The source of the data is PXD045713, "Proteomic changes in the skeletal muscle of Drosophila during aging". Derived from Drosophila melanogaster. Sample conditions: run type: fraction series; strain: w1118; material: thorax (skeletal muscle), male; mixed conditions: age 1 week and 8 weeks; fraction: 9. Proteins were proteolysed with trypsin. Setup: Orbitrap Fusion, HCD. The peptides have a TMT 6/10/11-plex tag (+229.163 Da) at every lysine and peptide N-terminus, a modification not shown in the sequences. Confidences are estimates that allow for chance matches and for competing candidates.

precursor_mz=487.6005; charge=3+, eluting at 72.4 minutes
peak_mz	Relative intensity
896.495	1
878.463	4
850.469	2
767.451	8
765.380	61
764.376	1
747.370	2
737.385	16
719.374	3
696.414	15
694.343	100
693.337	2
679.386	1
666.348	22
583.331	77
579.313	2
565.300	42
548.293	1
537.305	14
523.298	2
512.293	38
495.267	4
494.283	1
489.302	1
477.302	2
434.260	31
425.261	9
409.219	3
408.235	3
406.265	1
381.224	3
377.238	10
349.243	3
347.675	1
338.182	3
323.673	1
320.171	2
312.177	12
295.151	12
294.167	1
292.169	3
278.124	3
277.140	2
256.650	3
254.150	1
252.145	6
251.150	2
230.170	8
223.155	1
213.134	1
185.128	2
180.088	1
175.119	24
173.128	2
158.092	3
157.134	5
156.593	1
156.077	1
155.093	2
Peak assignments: 175.119 y1 +R; 312.177 y2 +H; 156.593 y2++; 425.261 y3 +L; 213.134 y3++; 512.293 y4 +S; 256.650 y4++; 583.331 y5 +A; 292.169 y5++; 696.414 y6 +I; 767.451 y7 +A; 896.495 y8 +E; 377.238 b1 +F; 434.260 b2 +G; 565.300 b3 +M; 694.343 b4 +E; 765.380 b5 +A; 878.463 b6 +I; 158.092 y1-NH3; 294.167 y2-H2O; 295.151 y2-NH3; 408.235 y3-NH3; 494.283 y4-H2O; 495.267 y4-NH3; 679.386 y6-NH3; 747.370 b5-H2O; 349.243 a1; 406.265 a2; 537.305 a3; 666.348 a4; 737.385 a5; 850.469 a6; 157.134 int. AI-CO; 185.128 int. AI; 223.155 int. LH-CO; 251.150 int. LH; 320.171 int. SLH-H2O; 338.182 int. SLH; 409.219 int. ASLH; 230.170 cleaved tag
Putative peptide: FGMEAIASLHR
Match confidence: secure
Alternatives: none close
Mods: only the fixed ones; Elemental formula: C62[13C]4H106N17[15N]O17S; Theoretical neutral mass: 1459.7809 Da; Share of listed intensity explained: 93%; Backbone bonds with an ion: 10 of 10; Neutral mass: 1459.780 Da; Residues whose order the peaks leave open: none